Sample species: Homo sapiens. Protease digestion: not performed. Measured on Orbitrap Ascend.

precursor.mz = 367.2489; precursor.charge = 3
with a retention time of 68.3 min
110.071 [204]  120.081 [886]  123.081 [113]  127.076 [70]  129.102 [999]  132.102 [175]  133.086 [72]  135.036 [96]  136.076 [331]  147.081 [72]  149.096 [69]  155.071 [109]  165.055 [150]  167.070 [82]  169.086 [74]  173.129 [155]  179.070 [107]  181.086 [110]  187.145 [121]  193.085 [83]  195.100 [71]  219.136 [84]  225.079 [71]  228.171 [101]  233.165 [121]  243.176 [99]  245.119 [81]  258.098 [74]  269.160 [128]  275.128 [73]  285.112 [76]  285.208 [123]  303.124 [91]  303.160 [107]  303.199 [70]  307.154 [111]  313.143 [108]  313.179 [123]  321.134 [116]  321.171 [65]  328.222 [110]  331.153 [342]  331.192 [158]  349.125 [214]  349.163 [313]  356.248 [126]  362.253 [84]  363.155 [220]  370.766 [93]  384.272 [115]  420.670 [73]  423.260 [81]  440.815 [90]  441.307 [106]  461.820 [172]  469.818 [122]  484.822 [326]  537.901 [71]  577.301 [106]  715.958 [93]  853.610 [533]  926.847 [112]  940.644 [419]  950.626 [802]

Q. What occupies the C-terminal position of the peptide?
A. Leucine or isoleucine, L/I.

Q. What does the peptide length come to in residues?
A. Peptide length = 9 residues.

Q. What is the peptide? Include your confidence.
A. KRRTLLLSL (prob. 99%)

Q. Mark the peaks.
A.
m/z 132.10: y1
m/z 219.14: y2
m/z 285.21: b2
m/z 441.31: b3
m/z 328.22: b5²⁺
m/z 484.82: b8²⁺
m/z 950.63: b8-H2O

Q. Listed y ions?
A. y1 and y2.